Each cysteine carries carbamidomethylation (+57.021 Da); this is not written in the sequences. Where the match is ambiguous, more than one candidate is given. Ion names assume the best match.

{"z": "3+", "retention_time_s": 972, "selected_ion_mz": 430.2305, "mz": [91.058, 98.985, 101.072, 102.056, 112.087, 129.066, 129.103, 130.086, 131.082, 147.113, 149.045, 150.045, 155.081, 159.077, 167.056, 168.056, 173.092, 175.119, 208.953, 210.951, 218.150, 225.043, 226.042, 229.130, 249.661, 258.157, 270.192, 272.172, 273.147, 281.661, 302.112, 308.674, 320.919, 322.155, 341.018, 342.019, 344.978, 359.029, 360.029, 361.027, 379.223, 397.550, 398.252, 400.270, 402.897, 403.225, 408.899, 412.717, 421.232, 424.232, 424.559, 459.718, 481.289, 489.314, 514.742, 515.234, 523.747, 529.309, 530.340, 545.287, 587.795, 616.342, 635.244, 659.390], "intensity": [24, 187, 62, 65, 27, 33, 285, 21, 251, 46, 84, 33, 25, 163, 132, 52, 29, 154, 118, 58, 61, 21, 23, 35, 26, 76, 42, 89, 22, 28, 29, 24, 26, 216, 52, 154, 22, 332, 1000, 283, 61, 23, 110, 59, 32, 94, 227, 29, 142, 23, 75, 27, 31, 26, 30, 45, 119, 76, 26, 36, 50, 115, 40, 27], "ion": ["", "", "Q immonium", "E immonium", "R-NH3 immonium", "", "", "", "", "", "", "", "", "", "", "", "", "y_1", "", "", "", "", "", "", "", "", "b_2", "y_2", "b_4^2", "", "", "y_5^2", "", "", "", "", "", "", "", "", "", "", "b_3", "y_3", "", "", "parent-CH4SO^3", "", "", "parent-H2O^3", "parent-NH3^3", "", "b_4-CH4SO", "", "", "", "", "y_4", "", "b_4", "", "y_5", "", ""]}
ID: RLQM[Oxidation]QSEKPR 0.90
Elemental formula: C52H93N19O17S | Calculated monoisotopic mass: 1287.6718 Da | Cleavages seen: 8 of 9 | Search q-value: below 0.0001 | Observed mass: 1287.670 Da | Order taken from the database: R1-L2

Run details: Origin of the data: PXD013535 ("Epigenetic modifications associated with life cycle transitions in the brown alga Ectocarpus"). The sample material stems from Ectocarpus siliculosus. Experimental condition: strain: Ec32; material: histones from isolated nuclei; extract: acid-extracted histones, SDS-PAGE gel band, protease digest. Cleavage enzyme: trypsin. For these measurements the instrument was Q Exactive HF-X and fragmentation was done by HCD.